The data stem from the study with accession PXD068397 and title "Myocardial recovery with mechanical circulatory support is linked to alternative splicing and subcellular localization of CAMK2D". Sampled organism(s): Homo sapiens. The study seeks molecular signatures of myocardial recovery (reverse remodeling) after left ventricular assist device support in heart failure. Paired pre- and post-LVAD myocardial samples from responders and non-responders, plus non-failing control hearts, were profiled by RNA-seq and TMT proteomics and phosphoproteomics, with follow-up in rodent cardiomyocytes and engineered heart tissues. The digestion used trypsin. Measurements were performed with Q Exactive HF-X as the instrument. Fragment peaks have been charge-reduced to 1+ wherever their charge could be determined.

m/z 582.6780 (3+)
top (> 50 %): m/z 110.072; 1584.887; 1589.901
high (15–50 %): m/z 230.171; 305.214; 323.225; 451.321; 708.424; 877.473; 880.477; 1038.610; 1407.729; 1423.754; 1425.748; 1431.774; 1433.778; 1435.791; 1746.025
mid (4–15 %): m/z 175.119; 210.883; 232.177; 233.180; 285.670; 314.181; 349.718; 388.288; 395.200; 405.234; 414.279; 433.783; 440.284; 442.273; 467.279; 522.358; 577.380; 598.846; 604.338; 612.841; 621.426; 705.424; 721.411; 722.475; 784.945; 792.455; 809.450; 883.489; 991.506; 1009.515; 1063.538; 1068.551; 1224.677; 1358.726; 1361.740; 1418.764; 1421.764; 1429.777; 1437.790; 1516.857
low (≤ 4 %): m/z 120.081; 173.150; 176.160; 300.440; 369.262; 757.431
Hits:
1. [TMTpro]-K[TMTpro]EGDGEAK[TMTpro] 99%
Mods: a TMTpro tag on the N-terminus, a TMTpro tag on K1 and a TMTpro tag on K8
Chemical formula: C57[13C]21H131N13[15N]6O24
Explained intensity: 23%
Bond coverage: 5 of 7
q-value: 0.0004
Organism: Homo sapiens
Neutral mass: 1745.012 Da
Labelled peaks: 451.321 (y1) | 522.358 (y2) | 708.424 (y4) | 880.477 (y6) | 1009.515 (y7) | 369.262 (b1 2+) | 433.783 (b2 2+) | 1038.610 (b4) | 1224.677 (b6) | 612.841 (b6 2+) | 991.506 (y7-H2O) | 1746.025 (precursor) | 305.214 (tag ion)